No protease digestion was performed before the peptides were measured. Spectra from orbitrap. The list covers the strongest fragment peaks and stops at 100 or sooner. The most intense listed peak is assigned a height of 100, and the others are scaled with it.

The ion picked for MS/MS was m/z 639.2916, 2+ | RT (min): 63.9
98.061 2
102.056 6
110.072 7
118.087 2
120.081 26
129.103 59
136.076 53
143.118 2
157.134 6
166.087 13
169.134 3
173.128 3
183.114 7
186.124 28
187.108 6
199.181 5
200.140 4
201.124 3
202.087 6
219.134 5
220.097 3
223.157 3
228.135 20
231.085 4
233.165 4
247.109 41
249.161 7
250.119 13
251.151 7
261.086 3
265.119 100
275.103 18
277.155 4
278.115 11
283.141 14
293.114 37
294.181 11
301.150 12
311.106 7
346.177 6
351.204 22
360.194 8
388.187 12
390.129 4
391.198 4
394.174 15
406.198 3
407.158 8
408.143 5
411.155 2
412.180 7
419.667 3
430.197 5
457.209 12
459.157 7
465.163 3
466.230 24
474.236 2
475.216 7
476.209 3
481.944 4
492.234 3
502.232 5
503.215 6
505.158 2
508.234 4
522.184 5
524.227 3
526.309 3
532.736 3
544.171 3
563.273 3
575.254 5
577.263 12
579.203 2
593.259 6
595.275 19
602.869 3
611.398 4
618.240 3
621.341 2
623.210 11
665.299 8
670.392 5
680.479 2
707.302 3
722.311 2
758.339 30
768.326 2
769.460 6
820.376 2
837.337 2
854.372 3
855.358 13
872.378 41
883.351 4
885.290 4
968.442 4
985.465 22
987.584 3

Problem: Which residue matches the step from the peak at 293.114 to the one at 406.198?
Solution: The observed gap, 113.084, agrees with the residue mass of leucine or isoleucine (L/I), 113.084.

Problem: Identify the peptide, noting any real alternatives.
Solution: EYLNYEDGKF [very high, 99%]

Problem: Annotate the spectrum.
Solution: {"a2": 265.12, "imm Y": 136.08, "y7": 872.38, "b2": 293.11, "y6": 758.34, "int(GK)": 186.12, "imm F": 120.08, "y4": 466.23, "y8": 985.47, "y3": 351.20, "int(LN)": 228.14, "y5": 595.28, "b2-H2O": 275.10, "y1": 166.09, "y7-NH3": 855.36, "int(NY-CO)": 250.12, "int(DGK)": 301.15, "b3-H2O": 388.19, "y5-H2O": 577.26, "int(NY)": 278.12, "y2": 294.18, "int(NYE)": 407.16, "b5-H2O": 665.30, "a1": 102.06, "b4-NH3": 503.22, "b4-H2O": 502.23, "int(YED)": 408.14, "int(EDGK)": 430.20, "int(NYED)": 522.18, "int(YED-H2O)": 390.13, "int(YLN)": 391.20, "y2-NH3": 277.16, "int(LN-CO)": 200.14, "y8-NH3": 968.44, "int(YEDG)": 465.16, "y7-H2O": 854.37, "b3": 406.20}